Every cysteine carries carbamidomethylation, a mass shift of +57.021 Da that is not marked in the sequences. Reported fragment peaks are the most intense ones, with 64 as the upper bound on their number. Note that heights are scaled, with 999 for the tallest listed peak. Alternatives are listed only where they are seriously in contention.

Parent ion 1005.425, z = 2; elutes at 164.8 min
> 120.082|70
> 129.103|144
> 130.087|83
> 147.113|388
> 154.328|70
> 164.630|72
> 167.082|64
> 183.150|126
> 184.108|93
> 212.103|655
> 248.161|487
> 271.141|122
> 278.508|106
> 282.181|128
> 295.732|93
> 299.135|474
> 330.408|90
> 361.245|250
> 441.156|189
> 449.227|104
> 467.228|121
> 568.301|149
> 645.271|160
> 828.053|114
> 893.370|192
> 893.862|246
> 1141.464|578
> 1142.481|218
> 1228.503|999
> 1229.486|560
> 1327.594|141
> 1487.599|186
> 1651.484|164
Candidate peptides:
1. [-17.0265]-QIPNSCVSGCCCGWLTK (90%)
Modifications: cyclisation to pyroglutamate on the N-terminus; Calculated monoisotopic mass: 2008.8264 Da; Cleavages seen: 7 of 16; From protein: DDB1- and CUL4-associated factor 16 (DCAF16, Q9NXF7); Residues: 168-184; Species: Homo sapiens; Neutral mass: 2008.835 Da
Fragment assignments:
147.11,y1
248.16,y2
361.25,y3
1141.46,y9
1228.50,y10
1487.60,y12
893.37,y15++
129.10,y1-H2O
130.09,y1-NH3
184.11,int(PN-CO)
212.10,int(PN)
299.14,int(PNS)
645.27,int(PNSCVS)

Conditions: The sample originates from Homo sapiens. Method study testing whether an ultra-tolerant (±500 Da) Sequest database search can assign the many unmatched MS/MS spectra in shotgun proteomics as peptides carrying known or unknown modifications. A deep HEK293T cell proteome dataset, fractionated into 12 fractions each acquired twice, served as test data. Conditions of this sample: strain: HEK293T; material: cells; method: Q Exactive, data-dependent MS/MS. Digestion enzyme: trypsin. The method of fragmentation was HCD.